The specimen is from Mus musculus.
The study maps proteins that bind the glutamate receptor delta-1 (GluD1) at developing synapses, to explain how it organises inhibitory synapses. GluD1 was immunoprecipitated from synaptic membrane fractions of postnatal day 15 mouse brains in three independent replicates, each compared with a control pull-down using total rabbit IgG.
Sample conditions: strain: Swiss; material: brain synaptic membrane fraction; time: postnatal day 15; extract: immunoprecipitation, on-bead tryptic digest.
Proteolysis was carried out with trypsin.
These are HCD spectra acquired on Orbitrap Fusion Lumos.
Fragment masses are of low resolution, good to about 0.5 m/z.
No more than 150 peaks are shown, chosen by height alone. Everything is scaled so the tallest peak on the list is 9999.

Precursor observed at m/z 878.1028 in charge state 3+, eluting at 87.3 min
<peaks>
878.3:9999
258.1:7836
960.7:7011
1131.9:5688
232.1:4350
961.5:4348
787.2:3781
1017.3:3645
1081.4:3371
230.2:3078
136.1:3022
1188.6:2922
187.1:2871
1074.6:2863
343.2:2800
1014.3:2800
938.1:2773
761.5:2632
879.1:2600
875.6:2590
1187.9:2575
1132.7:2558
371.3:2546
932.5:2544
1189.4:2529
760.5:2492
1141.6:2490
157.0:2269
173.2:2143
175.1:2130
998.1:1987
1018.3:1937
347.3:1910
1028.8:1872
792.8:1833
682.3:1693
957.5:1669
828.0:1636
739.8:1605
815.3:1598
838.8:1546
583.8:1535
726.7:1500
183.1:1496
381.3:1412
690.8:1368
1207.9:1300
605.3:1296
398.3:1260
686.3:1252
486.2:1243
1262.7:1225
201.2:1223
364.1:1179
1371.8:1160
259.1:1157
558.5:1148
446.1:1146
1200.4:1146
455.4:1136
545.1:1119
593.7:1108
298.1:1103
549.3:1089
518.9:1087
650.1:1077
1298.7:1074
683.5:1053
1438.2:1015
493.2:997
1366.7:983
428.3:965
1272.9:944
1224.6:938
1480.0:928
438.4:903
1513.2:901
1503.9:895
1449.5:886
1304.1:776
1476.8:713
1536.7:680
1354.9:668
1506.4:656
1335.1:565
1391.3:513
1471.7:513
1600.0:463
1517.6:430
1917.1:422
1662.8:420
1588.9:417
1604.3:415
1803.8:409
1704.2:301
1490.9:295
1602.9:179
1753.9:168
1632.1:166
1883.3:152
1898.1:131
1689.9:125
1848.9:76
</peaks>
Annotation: 175.1 is y1, 232.1 is y2, 347.3 is y3, 446.1 is y4, 1371.8 is y12, 686.3 is y12²⁺, 1662.8 is y14, 875.6 is y15²⁺, 960.7 is y17²⁺, 1017.3 is y18²⁺, 1074.6 is y19²⁺, 1131.9 is y20²⁺, 1188.6 is y21²⁺, 792.8 is y21³⁺, 258.1 is b2, 371.3 is b3, 1476.8 is b13, 157.0 is y1-H2O, 428.3 is y4-H2O, 1517.6 is y13-NH3, 230.2 is a2, 343.2 is a3, 136.1 is imm(Y)
What it could be:
* AWLNDIGLSQYSQAFQNHLVDGR, very high
Modifications: none
Monoisotopic mass: 2631.2830 Da
Mass error: +1.4 ppm
Share of listed intensity explained: 35%
Bond coverage: 13 of 22
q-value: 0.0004
Protein match: Kazrin (Kazn, Q69ZS8)
Protein positions: 535-557
Neutral mass: 2631.287 Da
Order taken from the database: A1-W2, G7-L8, Q10-Y11, S12-Q13, A14-L19